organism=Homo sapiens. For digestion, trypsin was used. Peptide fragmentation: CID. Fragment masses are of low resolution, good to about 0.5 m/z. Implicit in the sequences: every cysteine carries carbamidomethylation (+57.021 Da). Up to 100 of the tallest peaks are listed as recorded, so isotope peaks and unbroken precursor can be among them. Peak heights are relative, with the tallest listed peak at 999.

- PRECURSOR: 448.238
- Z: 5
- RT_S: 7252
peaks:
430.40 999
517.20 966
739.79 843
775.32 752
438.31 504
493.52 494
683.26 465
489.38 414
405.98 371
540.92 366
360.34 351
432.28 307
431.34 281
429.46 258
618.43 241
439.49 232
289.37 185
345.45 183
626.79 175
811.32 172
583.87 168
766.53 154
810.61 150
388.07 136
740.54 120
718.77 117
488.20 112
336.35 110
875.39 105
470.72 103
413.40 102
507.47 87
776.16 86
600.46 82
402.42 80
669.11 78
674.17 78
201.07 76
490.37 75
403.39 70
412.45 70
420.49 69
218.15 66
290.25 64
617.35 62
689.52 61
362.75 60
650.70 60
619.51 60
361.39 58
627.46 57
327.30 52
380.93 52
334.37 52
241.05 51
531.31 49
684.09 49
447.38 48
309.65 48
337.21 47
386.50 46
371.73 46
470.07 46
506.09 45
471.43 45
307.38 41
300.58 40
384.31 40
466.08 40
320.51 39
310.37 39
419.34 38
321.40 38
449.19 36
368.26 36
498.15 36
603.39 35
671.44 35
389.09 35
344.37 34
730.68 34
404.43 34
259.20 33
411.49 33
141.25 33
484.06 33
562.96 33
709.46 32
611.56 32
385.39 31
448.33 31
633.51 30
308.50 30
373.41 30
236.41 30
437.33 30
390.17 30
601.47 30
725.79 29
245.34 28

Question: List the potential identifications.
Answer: VLEELHKAEDSLLAAEEAAAK
Assignment confidence: 99%

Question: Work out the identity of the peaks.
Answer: 289.37 (y3) | 360.34 (y4) | 489.38 (y5) | 618.43 (y6) | 689.52 (y7) | 345.45 (y7 2+) | 683.26 (b12 2+) | 739.79 (b13 2+) | 775.32 (b14 2+) | 517.20 (b14 3+) | 810.61 (b15 2+) | 540.92 (b15 3+) | 600.46 (y6-H2O) | 671.44 (y7-H2O) | 583.87 (b16 3+ or y17-H2O 3+) | 875.39 (b16 2+ or y17-H2O 2+) | 490.37 (y5 M+1) | 619.51 (y6 M+1)

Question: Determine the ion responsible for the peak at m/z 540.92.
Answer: m/z 540.92: b15 3+, the first 15 residues (VLEELHKAEDSLLAA), charge 3+.

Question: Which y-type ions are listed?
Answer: y3, y4, y5, y6 and y7.

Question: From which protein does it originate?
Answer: Isoform 6 of Tropomyosin alpha-1 chain (TPM1, P09493-6), residues 60 to 80.

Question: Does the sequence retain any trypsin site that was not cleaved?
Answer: 1 missed: after K7.